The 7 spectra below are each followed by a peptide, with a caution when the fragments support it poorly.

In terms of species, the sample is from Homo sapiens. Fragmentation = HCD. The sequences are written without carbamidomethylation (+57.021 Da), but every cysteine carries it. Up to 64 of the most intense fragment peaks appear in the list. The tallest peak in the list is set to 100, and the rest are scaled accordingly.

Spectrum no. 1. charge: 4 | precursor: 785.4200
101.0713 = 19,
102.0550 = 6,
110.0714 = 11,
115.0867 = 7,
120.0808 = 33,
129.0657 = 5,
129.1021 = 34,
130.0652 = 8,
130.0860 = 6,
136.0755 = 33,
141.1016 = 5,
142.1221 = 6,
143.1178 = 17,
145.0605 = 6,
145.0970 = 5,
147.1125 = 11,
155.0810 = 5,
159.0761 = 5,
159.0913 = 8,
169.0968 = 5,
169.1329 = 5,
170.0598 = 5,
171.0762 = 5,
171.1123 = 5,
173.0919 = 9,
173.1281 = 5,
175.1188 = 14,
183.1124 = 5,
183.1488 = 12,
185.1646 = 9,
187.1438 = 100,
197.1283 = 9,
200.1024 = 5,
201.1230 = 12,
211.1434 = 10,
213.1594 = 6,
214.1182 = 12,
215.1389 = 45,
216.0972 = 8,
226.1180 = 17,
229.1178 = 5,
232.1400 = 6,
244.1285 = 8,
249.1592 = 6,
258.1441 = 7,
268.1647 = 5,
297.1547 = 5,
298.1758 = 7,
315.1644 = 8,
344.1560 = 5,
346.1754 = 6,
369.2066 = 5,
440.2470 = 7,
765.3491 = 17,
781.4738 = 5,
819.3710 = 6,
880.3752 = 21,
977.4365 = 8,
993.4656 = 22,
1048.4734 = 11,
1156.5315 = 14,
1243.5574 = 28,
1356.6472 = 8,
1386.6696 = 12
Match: TLTAAAVSGAQPILSKLEPQIASASEYAHRG picked at isotope +1
Probability: 60%
Next best: none of these [40%]
Observed mass: 3137.651 Da (M+1 peak)
Peak annotations: y2 = 232.1400, y7 = 819.3710, y9 = 977.4365, y10 = 1048.4734, y13 = 1386.6696, b2 = 215.1389, b2-H2O = 197.1283, b3-H2O = 298.1758, b5-H2O = 440.2470, a2 = 187.1438, int(AAA) = 214.1182, int(SGA) = 216.0972, int(TAA-H2O) = 226.1180, int(TAA) = 244.1285, int(AVS) = 258.1441, int(AQP) = 297.1547, int(TAAA) = 315.1644, int(SGAQ) = 344.1560, Imm-Q = 101.0713, Imm-E = 102.0550, Imm-H = 110.0714, Imm-Y = 136.0755

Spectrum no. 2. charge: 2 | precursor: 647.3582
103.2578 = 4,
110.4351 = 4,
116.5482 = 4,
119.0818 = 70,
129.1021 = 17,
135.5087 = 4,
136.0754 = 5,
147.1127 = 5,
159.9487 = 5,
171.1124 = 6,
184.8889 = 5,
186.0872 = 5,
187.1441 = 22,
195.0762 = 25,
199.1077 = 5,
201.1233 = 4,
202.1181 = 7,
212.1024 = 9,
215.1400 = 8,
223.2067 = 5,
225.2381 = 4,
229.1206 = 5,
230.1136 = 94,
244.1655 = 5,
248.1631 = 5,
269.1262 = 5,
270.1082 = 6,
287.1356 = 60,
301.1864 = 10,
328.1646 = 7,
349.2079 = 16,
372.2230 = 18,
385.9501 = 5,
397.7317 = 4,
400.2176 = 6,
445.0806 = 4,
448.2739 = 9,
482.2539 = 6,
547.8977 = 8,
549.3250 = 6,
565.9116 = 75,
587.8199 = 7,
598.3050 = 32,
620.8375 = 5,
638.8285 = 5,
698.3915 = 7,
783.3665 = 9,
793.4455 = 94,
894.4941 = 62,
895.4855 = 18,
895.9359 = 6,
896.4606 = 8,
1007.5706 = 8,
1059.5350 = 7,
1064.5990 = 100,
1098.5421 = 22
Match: TQGLTPFTVTTK
Probability: 99%
Next best: n/a
Intensity explained: 60%; Backbone bonds with an ion: 9 of 11; Species: Homo sapiens; Observed mass: 1292.702 Da; Residues whose order the peaks leave open: T1-Q2, P6-F7
Peak annotations: y1 = 147.1127, y2 = 248.1631, y3 = 349.2079, y4 = 448.2739, y5 = 549.3250, y7 = 793.4455, y8 = 894.4941, y9 = 1007.5706, y10 = 1064.5990, b2 = 230.1136, b3 = 287.1356, b4 = 400.2176, y1-H2O = 129.1021, b2-H2O = 212.1024, b3-H2O = 269.1262, b3-NH3 = 270.1082, a2 = 202.1181, a4 = 372.2230, int(GL) = 171.1124, int(QG) = 186.0872, int(LT-CO) = 187.1441, int(TP) = 199.1077, int(TV) = 201.1233, int(LT) = 215.1400

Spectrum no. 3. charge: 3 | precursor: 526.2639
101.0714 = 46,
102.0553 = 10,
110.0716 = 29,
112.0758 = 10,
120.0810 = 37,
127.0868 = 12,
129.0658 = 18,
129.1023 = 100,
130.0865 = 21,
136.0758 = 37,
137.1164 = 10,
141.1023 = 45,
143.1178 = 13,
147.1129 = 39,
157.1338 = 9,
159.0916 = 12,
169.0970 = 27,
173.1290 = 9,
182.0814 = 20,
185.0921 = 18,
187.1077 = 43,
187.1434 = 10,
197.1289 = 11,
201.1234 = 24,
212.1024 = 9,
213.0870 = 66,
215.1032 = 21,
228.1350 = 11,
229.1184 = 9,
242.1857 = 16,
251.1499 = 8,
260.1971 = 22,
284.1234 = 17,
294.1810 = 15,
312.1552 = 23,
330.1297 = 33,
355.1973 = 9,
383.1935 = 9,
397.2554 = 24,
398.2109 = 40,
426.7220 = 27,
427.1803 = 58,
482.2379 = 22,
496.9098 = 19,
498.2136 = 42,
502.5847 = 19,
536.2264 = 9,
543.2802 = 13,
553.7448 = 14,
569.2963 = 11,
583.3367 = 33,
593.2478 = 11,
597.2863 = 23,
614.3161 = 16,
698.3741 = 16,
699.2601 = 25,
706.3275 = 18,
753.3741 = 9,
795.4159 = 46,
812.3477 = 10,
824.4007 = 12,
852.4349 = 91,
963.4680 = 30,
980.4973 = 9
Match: APDVDVQGPDWHLK
Probability: 99%
Next best: n/a
Intensity explained: 73%; Backbone bonds with an ion: 12 of 13; Species: Homo sapiens; Observed mass: 1575.770 Da; Residues whose order the peaks leave open: P9-D10
Peak annotations: y1 = 147.1129, y2 = 260.1971, y3 = 397.2554, y4 = 583.3367, y6 = 795.4159, y6++ = 398.2109, y7 = 852.4349, y7++ = 426.7220, y8 = 980.4973, y13++ = 753.3741, y13+++ = 502.5847, b2 = 169.0970, b3 = 284.1234, b4 = 383.1935, b5 = 498.2136, b6 = 597.2863, y1-H2O = 129.1023, y1-NH3 = 130.0865, y2-H2O = 242.1857, y8-NH3 = 963.4680, y8-NH3++ = 482.2379, a2 = 141.1023, a4 = 355.1973, a6 = 569.2963, int(PD-CO) = 185.0921, int(DV-CO) = 187.1077, int(PD) = 213.0870, int(DV) = 215.1032, int(VQ) = 228.1350, int(HL) = 251.1499, int(PDV) = 312.1552, int(DVD) = 330.1297, int(PDVD) = 427.1803, int(PDWH) = 536.2264, Imm-Q = 101.0714, Imm-H = 110.0716, Imm-W = 159.0916

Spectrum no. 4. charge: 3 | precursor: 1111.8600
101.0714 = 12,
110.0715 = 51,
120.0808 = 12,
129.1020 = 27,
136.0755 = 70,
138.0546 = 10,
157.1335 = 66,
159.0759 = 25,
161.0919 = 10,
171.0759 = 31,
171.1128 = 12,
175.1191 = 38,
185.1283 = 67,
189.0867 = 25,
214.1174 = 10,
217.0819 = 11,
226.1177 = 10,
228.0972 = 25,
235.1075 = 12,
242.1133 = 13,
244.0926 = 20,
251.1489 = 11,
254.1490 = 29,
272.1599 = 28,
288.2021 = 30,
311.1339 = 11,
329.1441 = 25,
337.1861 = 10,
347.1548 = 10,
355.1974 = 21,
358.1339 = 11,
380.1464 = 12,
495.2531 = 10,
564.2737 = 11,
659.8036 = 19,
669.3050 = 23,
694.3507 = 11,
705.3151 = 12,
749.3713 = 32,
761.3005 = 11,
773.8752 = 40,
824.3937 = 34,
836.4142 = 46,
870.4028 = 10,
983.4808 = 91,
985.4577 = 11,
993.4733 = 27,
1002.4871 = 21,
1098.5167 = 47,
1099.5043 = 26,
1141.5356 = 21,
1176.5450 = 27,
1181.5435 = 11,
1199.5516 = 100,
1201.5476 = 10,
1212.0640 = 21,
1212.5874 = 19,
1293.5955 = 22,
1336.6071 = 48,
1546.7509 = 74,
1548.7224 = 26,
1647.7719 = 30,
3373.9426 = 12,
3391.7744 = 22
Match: LASTGTSEYAAYDQNITPLHTDFSGSSTERI picked at isotope +1
Probability: 90%
Next best: n/a
Intensity explained: 74%; Backbone bonds with an ion: 14 of 30; Species: Homo sapiens; Observed mass: 3332.558 Da (M+1 peak); Residues whose order the peaks leave open: L1-A2, T4-E8, A11-I16, P18-L19, G25-E29, R30-I31
Peak annotations: y2 = 288.2021, y7 = 749.3713, y8 = 836.4142, y9 = 983.4808, y10 = 1098.5167, y11 = 1199.5516, y12 = 1336.6071, y14 = 1546.7509, y14++ = 773.8752, y15 = 1647.7719, y15++ = 824.3937, y21++ = 1176.5450, y22++ = 1212.0640, y23++ = 1293.5955, b2 = 185.1283, b3 = 272.1599, y11-H2O = 1181.5435, y12-H2O++ = 659.8036, y18-NH3++ = 993.4733, b3-H2O = 254.1490, b4-H2O = 355.1974, a2 = 157.1335, int(AS) = 159.0759, int(ST-CO) = 161.0919, int(ST-H2O) = 171.0759, int(ST) = 189.0867, int(SE) = 217.0819, int(YA) = 235.1075, int(DQ) = 244.0926, int(LH) = 251.1489, int(STGT) = 347.1548, int(DQN) = 358.1339, int(SEY) = 380.1464, int(PLHTD) = 564.2737, Imm-Q = 101.0714, Imm-H = 110.0715, Imm-F = 120.0808, Imm-Y = 136.0755

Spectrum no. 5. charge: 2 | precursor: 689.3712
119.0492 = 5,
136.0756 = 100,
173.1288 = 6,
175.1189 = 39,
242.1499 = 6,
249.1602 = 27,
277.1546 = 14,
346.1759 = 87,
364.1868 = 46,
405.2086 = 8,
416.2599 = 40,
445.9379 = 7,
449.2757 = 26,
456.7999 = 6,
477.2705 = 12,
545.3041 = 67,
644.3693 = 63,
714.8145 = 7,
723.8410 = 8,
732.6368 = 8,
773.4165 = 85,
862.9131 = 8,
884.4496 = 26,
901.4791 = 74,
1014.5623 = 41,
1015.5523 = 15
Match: LSYLQEVEQLR
Probability: 99%
Next best: n/a
Intensity explained: 91%; Backbone bonds with an ion: 7 of 10; Species: Homo sapiens; Observed mass: 1376.728 Da; Residues whose order the peaks leave open: L1-Y3, Q9-L10
Peak annotations: y1 = 175.1189, y3 = 416.2599, y4 = 545.3041, y5 = 644.3693, y6 = 773.4165, y7 = 901.4791, y8 = 1014.5623, b3 = 364.1868, b4 = 477.2705, y7-NH3 = 884.4496, b3-H2O = 346.1759, a2 = 173.1288, a4 = 449.2757, int(LQ) = 242.1499, int(YL-CO) = 249.1602, int(YL) = 277.1546, Imm-Y = 136.0756

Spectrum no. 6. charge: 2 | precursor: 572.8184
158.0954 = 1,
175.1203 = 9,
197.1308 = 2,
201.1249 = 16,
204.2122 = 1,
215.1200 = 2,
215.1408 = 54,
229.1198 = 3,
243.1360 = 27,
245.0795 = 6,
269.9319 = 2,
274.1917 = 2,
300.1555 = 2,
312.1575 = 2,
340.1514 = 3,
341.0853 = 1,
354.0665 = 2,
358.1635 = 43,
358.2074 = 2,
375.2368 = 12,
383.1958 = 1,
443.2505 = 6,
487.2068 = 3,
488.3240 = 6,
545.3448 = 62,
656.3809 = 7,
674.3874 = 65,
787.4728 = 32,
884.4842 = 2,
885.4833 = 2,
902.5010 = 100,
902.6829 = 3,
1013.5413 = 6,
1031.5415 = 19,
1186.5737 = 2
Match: LEDIEGLTVR
Probability: 99%
Next best: n/a
Intensity explained: 95%; Backbone bonds with an ion: 9 of 9; Species: Homo sapiens; Observed mass: 1143.622 Da; Residues whose order the peaks leave open: none
Peak annotations: y1 = 175.1203, y2 = 274.1917, y3 = 375.2368, y4 = 488.3240, y5 = 545.3448, y6 = 674.3874, y7 = 787.4728, y8 = 902.5010, y9 = 1031.5415, b2 = 243.1360, b3 = 358.1635, y1-NH3 = 158.0954, y3-NH3 = 358.2074, y6-H2O = 656.3809, y8-H2O = 884.4842, y9-H2O = 1013.5413, b3-H2O = 340.1514, a2 = 215.1408, int(TV) = 201.1249, int(DI) = 229.1198, int(ED) = 245.0795, int(IEG) = 300.1555, int(EDIE) = 487.2068, y8-H2O 13C = 885.4833

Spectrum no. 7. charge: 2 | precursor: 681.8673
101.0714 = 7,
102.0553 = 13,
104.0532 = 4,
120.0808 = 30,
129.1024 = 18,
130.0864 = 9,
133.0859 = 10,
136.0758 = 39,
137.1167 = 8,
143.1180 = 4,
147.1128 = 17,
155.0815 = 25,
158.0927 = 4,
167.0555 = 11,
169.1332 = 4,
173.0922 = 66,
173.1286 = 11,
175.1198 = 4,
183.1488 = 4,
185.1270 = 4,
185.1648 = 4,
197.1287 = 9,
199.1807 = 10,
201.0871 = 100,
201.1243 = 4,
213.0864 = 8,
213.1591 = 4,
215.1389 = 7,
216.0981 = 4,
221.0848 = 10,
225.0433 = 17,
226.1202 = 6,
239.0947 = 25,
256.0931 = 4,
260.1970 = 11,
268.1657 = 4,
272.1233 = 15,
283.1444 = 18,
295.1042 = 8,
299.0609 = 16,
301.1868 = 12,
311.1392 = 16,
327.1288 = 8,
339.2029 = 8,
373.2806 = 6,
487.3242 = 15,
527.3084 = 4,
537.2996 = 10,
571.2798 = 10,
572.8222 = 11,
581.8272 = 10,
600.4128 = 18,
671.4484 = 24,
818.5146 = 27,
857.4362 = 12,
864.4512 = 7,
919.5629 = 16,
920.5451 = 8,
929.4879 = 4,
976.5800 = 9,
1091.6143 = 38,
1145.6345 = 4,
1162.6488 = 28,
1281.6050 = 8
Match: AEAN[Deamidated]GTFALNLLK
Probability: 99%
Next best: n/a
Intensity explained: 56%; Backbone bonds with an ion: 11 of 12; Species: Homo sapiens; Observed mass: 1361.720 Da; Residues whose order the peaks leave open: A1-E2
Peak annotations: y1 = 147.1128, y2 = 260.1970, y3 = 373.2806, y4 = 487.3242, y5 = 600.4128, y6 = 671.4484, y7 = 818.5146, y8 = 919.5629, y9 = 976.5800, y10 = 1091.6143, y11 = 1162.6488, y11++ = 581.8272, b2 = 201.0871, b3 = 272.1233, y1-H2O = 129.1024, y1-NH3 = 130.0864, y10-H2O++ = 537.2996, y11-H2O++ = 572.8222, a2 = 173.0922, int(AL) = 185.1270, Imm-E = 102.0553, Imm-F = 120.0808